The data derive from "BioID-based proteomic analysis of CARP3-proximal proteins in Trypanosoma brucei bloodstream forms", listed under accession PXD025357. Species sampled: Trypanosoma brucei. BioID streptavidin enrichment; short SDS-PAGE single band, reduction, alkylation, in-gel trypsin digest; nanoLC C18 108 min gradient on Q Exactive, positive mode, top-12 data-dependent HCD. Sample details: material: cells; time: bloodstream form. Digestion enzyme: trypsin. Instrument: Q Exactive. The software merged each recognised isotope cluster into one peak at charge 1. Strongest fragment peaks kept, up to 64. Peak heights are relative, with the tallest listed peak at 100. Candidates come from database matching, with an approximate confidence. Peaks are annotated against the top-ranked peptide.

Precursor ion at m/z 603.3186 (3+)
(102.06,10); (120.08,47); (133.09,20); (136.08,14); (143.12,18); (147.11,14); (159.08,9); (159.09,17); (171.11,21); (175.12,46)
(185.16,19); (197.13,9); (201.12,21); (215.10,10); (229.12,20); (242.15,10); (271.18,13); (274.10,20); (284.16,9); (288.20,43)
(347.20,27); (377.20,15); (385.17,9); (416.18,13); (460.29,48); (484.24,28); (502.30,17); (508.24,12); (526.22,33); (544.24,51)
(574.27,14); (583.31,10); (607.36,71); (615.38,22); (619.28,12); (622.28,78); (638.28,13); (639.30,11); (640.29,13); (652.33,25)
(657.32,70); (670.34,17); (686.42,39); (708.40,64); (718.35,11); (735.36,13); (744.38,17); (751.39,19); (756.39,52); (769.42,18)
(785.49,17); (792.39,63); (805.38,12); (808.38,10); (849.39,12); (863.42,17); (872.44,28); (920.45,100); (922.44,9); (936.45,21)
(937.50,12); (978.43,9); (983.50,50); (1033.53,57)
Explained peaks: y_1 +R 175.12 | y_2 +I 288.20 | y_4 +VD 502.30 | y_5 +I 615.38 | y_6 +A 686.42 | y_7 +V 785.49 | y_2-NH3 271.18 | imm E 102.06 | imm Y 136.08
Proposed sequence: TSNYSIEEVVAIVDIR [90%]
Modified residues: none
Chemical formula: C79H130N20O28
Precursor mass error: -1.3 ppm
Share of listed intensity explained: 13%
Cleavages seen: 6 of 15
Protein: RuvB-like helicase (Tb04.2L9.390, Q581V4)
Residues: 365-380
Species: Trypanosoma brucei
Order not fixed by the main ion series: T1-V9, V13-D14